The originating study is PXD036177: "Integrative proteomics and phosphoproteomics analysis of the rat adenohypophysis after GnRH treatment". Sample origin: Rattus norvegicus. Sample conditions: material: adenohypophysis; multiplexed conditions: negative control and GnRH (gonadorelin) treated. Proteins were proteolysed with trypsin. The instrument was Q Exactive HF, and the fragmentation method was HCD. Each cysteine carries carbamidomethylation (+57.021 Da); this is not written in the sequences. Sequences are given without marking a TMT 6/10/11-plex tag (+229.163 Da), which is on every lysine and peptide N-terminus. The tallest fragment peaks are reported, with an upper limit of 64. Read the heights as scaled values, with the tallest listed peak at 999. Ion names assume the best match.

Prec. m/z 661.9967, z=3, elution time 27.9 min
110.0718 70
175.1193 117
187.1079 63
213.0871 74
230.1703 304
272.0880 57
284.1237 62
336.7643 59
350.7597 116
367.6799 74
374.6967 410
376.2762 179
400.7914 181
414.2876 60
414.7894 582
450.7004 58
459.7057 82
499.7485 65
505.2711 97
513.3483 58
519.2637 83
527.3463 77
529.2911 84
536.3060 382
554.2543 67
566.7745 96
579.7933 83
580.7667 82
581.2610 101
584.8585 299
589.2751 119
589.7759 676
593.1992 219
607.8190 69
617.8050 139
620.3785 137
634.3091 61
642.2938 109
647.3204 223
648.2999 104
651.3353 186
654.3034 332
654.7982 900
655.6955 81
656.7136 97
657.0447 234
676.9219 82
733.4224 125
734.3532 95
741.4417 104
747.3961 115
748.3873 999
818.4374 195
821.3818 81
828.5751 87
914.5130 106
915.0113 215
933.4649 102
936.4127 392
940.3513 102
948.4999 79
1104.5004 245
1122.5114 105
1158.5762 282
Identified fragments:
230.1703	intact tag
374.6967	y_4^2
376.2762	y_1
519.2637	b_3
536.3060	y_2
634.3091	y_3-17
647.3204	b_4
651.3353	y_3
734.3532	b_5
748.3873	y_4
821.3818	b_6
936.4127	b_7
948.4999	y_6
1104.5004	b_9-18
1122.5114	b_9
Plausible peptides:
#1 DSSQSSDVSLPDCK at M+1 | 0.90
Theoretical neutral mass: 1981.9668 Da; Share of listed intensity explained: 34%; Bond coverage: 11 of 13; Neutral mass: 1982.968 Da (M+1 peak)